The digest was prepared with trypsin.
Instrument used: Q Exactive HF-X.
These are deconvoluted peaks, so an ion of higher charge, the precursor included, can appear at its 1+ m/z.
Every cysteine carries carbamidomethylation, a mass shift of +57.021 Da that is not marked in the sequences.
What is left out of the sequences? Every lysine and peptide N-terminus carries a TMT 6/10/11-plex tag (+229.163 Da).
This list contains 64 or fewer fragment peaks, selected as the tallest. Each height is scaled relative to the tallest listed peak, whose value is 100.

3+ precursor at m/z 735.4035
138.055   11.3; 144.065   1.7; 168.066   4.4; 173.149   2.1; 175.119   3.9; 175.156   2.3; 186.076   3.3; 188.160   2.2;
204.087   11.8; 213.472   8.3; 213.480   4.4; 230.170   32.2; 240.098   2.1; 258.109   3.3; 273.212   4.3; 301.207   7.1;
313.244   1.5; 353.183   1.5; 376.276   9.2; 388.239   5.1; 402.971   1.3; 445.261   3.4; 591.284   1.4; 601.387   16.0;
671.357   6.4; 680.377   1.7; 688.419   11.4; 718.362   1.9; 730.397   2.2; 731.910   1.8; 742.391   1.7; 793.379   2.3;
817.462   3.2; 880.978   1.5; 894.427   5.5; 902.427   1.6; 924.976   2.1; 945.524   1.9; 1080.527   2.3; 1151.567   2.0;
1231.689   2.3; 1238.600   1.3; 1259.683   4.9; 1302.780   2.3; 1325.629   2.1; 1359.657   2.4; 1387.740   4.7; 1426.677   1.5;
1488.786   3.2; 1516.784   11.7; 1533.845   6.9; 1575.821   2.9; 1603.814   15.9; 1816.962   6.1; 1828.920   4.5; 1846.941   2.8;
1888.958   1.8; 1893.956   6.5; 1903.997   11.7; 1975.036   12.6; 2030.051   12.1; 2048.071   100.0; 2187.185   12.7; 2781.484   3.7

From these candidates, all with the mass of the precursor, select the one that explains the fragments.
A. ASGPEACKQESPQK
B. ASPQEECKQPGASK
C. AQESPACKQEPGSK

A = ASGPEACKQESPQK.

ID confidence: firm
Peak assignments: 230.170 [whole tag], 601.387 [y3], 1603.814 [b11], 1516.784 [b10], 1903.997 [y13], 688.419 [y4], 376.276 [y1], 301.207 [b1], 1533.845 [y9], 671.357 [b5], 1816.962 [y12], 388.239 [b2], 1259.683 [b8], 1387.740 [b9], 1828.920 [b13], 273.212 [a1], 445.261 [b3], 1488.786 [a10], 817.462 [y5], 1575.821 [a11], 1302.780 [y7], 1231.689 [a8], 945.524 [y6], 731.910 [y8^2], 742.391 [b6], 902.427 [b7]